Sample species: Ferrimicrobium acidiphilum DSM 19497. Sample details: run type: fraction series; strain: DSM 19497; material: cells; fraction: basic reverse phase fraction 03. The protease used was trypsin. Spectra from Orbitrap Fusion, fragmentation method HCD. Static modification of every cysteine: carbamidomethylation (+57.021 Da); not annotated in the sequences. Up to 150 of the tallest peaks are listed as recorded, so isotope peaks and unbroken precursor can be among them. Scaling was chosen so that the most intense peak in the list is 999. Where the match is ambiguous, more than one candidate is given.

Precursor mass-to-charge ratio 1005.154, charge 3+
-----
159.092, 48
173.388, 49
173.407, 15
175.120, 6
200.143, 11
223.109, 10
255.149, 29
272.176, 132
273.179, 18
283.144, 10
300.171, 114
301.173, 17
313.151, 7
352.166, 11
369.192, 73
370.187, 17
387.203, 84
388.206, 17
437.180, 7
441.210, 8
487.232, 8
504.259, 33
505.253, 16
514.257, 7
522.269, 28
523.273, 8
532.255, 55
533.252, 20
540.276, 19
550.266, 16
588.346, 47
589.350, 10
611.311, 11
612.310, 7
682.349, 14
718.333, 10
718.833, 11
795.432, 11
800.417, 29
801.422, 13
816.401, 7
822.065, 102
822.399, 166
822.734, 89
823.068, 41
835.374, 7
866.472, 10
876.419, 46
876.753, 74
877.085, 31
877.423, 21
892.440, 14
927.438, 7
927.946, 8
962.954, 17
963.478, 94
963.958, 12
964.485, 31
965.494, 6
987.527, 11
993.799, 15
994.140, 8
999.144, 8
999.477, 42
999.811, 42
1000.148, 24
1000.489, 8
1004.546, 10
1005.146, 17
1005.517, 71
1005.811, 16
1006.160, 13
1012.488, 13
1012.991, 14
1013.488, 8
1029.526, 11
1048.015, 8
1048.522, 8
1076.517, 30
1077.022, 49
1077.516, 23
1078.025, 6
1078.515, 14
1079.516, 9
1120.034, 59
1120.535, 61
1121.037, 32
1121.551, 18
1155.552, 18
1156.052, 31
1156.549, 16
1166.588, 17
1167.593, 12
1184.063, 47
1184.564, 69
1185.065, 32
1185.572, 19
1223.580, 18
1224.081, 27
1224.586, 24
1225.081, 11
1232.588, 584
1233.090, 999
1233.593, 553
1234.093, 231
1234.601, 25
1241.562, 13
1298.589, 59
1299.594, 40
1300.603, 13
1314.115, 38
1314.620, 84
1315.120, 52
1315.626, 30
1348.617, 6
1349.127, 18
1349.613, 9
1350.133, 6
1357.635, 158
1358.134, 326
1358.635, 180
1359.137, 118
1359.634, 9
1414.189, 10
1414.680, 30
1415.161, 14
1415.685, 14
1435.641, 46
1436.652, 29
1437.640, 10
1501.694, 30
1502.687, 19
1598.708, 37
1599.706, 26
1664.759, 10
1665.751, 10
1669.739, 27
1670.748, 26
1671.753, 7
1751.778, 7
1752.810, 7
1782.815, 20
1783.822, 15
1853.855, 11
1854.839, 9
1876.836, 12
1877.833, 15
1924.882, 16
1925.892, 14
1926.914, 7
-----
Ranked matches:
1. WLSYPGASGAVAALAYHGYDYPDAQTLR | 99%
PTMs: none
Molecular formula: C139H197N35O41
Monoisotopic mass: 3012.4406 Da
Matched intensity: 82%
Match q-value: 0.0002
Source protein: Endo-beta-1,6-galactanase-like domain-containing protein (FEAC_11980, A0A0D8FXS2)
Position in protein: 279-306
Measured neutral mass: 3012.440 Da
Assigned peaks: 175.12 (y1), 588.35 (y5), 800.42 (y7), 963.48 (y8), 1241.56 (y10), 1298.59 (y11), 1435.64 (y12), 718.33 (y12++), 1598.71 (y13), 1669.74 (y14), 835.37 (y14++), 1782.82 (y15), 1853.86 (y16), 927.44 (y16++), 1924.88 (y17), 962.95 (y17++), 1012.49 (y18++), 1048.02 (y19++), 1076.52 (y20++), 1120.03 (y21++), 1155.55 (y22++), 1184.06 (y23++), 1232.59 (y24++), 1314.12 (y25++), 876.42 (y25+++), 1357.64 (y26++), 1414.19 (y27++), 300.17 (b2), 387.20 (b3), 550.27 (b4), 1156.05 (b22++), 1223.58 (y10-H2O), 1348.62 (y26-H2O++), 1349.13 (y26-NH3++), 369.19 (b3-H2O), 532.26 (b4-H2O), 272.18 (a2), 522.27 (a4), 999.14 (p-H2O+++), 999.48 (p-NH3+++), 1005.15 (p+++), 313.15 (int PGAS), 159.09 (imm. W), 273.18 (a2 iso1), 301.17 (b2 iso1), 388.21 (b3 iso1), 523.27 (a4 iso1), 589.35 (y5 iso1), 718.83 (y12++ iso1), 801.42 (y7 iso1), 876.75 (y25+++ iso1), 877.09 (y25+++ iso2), 877.42 (y25+++ iso3), 927.95 (y16++ iso1), 964.49 (y8 iso1), 965.49 (y8 iso2), 999.81 (p-NH3+++ iso1), 1000.15 (p-NH3+++ iso2), 1000.49 (p-NH3+++ iso3), 1012.99 (y18++ iso1), 1013.49 (y18++ iso2), 1048.52 (y19++ iso1), 1077.02 (y20++ iso1), 1077.52 (y20++ iso2), 1078.03 (y20++ iso3), 1120.54 (y21++ iso1), 1121.04 (y21++ iso2), 1156.55 (b22++ iso1), 1184.56 (y23++ iso1), 1185.07 (y23++ iso2), 1185.57 (y23++ iso3), 1224.59 (y10-H2O iso1), 1233.09 (y24++ iso1), 1233.59 (y24++ iso2), 1234.09 (y24++ iso3), 1299.59 (y11 iso1), 1300.60 (y11 iso2), 1314.62 (y25++ iso1), 1315.12 (y25++ iso2), 1315.63 (y25++ iso3), 1358.13 (y26++ iso1), 1358.64 (y26++ iso2), 1359.14 (y26++ iso3), 1414.68 (y27++ iso1), 1436.65 (y12 iso1), 1599.71 (y13 iso1), 1670.75 (y14 iso1), 1671.75 (y14 iso2), 1783.82 (y15 iso1), 1925.89 (y17 iso1)